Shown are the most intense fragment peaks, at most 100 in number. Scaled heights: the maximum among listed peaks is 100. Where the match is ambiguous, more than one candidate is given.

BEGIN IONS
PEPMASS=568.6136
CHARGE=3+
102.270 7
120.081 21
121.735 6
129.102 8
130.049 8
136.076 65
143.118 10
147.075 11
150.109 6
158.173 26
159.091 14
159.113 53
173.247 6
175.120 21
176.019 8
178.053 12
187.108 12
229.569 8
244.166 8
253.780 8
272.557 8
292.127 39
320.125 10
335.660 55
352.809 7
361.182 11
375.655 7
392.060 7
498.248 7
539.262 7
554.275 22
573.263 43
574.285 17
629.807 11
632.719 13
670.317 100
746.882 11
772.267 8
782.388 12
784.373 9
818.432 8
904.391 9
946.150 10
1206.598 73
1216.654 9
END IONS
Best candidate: SVYQLLSENPPDGER 90%
Matched intensity: 50%
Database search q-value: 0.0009
Source protein: THO complex subunit 1 (THOC1, Q96FV9)
Position in protein: 359-373
Species: Homo sapiens
Measured neutral mass: 1702.819 Da
Residues the ladder does not order: S1-V2, Y3-N9, P11-D12, G13-E14
Annotated peaks:
- 175.120: y1
- 361.182: y3
- 573.263: y5
- 670.317: y6
- 335.660: y6 2+
- 187.108: b2
- 574.285: b5-NH3
- 159.113: a2
- 292.127: YQ internal
- 136.076: immonium Y

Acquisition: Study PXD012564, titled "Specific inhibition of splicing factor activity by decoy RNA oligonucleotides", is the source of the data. This sample is of Homo sapiens origin. Experimental condition: strain: HEK293; material: nuclear extract; extract: biotinylated RNA oligonucleotide pull-down. The digest was prepared with trypsin. Mass spectrometer used: Q Exactive. The peak lists were processed by MaxQuant, which moves fragments of known charge to their 1+ m/z.